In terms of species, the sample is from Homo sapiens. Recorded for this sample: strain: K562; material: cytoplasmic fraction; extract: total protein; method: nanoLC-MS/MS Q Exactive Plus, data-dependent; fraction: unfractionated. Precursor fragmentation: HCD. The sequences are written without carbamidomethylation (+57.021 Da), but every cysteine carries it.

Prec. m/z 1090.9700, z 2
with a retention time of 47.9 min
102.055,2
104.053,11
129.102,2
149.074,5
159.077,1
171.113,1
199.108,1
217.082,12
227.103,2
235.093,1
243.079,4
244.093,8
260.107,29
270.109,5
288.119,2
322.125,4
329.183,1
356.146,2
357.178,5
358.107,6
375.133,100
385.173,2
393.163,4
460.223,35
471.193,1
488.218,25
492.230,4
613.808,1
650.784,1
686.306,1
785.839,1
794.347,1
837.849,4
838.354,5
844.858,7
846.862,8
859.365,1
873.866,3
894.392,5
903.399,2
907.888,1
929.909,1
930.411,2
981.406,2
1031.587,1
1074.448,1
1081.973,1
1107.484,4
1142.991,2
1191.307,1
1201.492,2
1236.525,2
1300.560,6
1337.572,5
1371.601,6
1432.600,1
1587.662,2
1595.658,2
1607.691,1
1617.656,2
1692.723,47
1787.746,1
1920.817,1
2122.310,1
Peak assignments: 375.13 (b3), 1692.72 (y16), 460.22 (a4), 260.11 (b2), 488.22 (b4), 217.08 (y2-H2O), 104.05 (Imm-M), 244.09 (QD internal), 846.86 (y16 2+), 844.86 (b15 2+), 358.11 (b3-NH3), 270.11 (ASE-H2O internal), 894.39 (b16 2+), 357.18 (QDI internal), 838.35 (y16-NH3 2+), 1337.57 (y13), 322.13 (y3), 1107.48 (y11), 393.16 (y4), 243.08 (b2-NH3), 837.85 (y16-H2O 2+), 492.23 (y5), 1236.53 (y12), 930.41 (b17 2+ isotope), 1617.66 (b14), 903.40 (y17 2+), 227.10 (PE internal), 356.15 (PEE internal), 102.06 (Imm-E), 288.12 (ASE internal), 1595.66 (y15), 235.09 (y2), 171.11 (AV internal), 471.19 (b4-NH3), 1920.82 (y18), 159.08 (AS internal), 929.91 (b17 2+), 199.11 (PE-CO internal), 329.18 (AVAS internal)
Peptide call: MQDIPEETESRDGEAVASES picked at isotope +1
Estimated probability: 90%
PTMs: none
Formula: C86H138N24O40S
Intensity explained: 88%
Bond coverage: 12 of 19
Source protein: Rho guanine nucleotide exchange factor 2 (ARHGEF2, Q92974)
Taxon: Homo sapiens
Stretches of unproven order: M1-Q2, S10-E14, E19-S20